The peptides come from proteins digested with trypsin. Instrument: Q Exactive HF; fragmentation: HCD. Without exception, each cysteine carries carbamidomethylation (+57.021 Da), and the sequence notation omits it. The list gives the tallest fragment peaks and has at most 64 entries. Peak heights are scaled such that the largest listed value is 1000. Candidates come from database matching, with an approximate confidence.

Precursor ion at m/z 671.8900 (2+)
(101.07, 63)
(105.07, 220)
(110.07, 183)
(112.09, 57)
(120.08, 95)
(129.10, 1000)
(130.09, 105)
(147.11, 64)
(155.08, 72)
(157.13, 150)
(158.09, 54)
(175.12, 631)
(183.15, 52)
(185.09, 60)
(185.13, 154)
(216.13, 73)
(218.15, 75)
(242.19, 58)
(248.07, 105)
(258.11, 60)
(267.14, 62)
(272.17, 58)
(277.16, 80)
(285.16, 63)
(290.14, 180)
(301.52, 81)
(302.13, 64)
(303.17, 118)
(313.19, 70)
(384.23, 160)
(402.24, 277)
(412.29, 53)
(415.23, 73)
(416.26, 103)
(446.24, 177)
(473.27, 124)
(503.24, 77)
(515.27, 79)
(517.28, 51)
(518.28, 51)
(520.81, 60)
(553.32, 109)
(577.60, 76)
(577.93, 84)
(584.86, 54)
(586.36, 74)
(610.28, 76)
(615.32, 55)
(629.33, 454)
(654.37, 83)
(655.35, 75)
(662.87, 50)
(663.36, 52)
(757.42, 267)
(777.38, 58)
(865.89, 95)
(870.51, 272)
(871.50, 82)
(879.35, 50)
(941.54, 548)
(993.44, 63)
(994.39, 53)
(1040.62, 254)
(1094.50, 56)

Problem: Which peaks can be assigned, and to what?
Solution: y1 +R at 175.12; y2 +D at 290.14; y5 +PLE at 629.33; y6 +K at 757.42; y7 +I at 870.51; y8 +A at 941.54; y9 +V at 1040.62; y9^2 at 520.81; y10^2 +K at 584.86; b3 +SSK at 303.17; b4 +V at 402.24; b5 +A at 473.27; b6 +I at 586.36; y1-NH3 at 158.09; b3-H2O at 285.16; b4-H2O at 384.23; int AI-CO at 157.13; int AI at 185.13; int SK at 216.13; int IK at 242.19; int KVAI at 412.29; imm R-NH3 at 112.09

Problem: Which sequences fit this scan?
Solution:
1) SSKVAIKPLEDR: 99%